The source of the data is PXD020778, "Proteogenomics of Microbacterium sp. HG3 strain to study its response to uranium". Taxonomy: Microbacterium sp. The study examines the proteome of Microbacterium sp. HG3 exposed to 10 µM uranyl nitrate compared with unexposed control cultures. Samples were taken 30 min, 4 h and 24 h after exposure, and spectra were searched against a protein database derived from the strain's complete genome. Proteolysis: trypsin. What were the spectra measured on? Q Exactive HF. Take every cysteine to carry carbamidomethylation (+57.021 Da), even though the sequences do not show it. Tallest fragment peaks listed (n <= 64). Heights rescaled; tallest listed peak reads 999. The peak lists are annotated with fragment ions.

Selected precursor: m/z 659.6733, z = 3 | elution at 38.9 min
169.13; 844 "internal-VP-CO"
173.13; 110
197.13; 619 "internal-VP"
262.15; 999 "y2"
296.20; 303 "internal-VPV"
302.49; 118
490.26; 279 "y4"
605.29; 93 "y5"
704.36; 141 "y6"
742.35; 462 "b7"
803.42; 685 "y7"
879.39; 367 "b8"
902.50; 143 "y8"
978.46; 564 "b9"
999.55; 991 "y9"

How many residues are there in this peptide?
Peptide length = 18 residues.

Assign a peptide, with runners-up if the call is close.
KGEQPSDHVPVVVDLDSR
Confidence: firm, 99%